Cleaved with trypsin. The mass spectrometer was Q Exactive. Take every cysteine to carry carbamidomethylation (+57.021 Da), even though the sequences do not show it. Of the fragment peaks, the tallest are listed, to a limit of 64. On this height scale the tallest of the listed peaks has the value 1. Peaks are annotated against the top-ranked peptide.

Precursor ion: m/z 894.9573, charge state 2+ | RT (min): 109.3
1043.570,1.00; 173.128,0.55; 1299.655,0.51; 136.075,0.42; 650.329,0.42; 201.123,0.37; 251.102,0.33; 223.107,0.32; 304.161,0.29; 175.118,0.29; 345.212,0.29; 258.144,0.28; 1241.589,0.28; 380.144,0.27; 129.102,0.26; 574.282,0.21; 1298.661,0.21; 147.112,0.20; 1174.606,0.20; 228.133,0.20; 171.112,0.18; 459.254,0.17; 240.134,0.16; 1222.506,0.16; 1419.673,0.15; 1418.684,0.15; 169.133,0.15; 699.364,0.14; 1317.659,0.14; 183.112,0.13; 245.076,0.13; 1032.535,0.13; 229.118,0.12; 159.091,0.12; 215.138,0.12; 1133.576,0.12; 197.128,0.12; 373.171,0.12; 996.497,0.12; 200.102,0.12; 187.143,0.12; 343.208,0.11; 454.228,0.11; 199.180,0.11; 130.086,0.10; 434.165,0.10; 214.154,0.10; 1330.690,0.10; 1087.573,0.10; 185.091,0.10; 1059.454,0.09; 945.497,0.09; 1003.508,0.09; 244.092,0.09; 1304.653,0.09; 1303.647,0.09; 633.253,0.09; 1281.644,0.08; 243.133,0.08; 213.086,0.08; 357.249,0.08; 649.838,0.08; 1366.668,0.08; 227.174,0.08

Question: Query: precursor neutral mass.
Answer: From (m/z − 1.00728) × 2 we get 1787.900 Da.

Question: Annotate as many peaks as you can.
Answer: 147.112 y1 | 345.212 y3 | 459.254 y4 | 1043.570 y10 | 1174.606 y11 | 1303.647 y12 | 1418.684 y13 | 171.112 b2 | 258.144 b3 | 129.102 y1-H2O | 130.086 y1-NH3 | 240.134 b3-H2O | 373.171 internal GSLD | 1304.653 y12 iso1

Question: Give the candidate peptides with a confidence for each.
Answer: IGSLDEMPSSSLLNPTK, 99%

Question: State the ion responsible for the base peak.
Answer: That peak, m/z 1043.570, is y10: the last 10 residues (PSSSLLNPTK), charge 1+.

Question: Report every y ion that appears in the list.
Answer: y1, y3, y4, y10, y11, y12 and y13.